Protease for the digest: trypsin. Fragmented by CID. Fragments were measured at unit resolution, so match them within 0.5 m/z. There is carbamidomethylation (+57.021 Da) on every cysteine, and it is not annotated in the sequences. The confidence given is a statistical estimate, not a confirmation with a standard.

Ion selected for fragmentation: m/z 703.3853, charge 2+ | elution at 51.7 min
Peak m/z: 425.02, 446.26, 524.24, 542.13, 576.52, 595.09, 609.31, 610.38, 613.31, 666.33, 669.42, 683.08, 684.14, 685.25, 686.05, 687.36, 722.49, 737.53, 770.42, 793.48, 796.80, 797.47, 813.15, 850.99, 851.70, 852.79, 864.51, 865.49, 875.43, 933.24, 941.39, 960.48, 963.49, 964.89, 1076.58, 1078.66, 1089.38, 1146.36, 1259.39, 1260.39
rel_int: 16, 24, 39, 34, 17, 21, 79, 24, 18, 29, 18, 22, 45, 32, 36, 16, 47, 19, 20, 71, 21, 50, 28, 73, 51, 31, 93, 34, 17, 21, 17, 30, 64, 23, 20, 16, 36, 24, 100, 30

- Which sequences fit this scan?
  1) EAEIVAALYEGIK [0.99]

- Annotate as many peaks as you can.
  425.02 is b4-H2O; 446.26 is y4; 524.24 is b5-H2O; 542.13 is b5; 609.31 is y5; 610.38 is y5 isotope; 613.31 is b6; 666.33 is b7-H2O; 684.14 is b7; 722.49 is y6; 793.48 is y7; 797.47 is b8; 864.51 is y8; 865.49 is y8 isotope; 960.48 is b9; 963.49 is y9; 1076.58 is y10; 1089.38 is b10; 1146.36 is b11; 1259.39 is b12; 1260.39 is b12 isotope

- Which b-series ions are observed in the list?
  b5, b6, b7, b8, b9, b10, b11 and b12.

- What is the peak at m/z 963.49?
  Identity of m/z 963.49: y9 - the last 9 residues (VAALYEGIK), charge 1+.

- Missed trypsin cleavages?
  Zero.

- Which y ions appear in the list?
  y4, y5, y6, y7, y8, y9 and y10.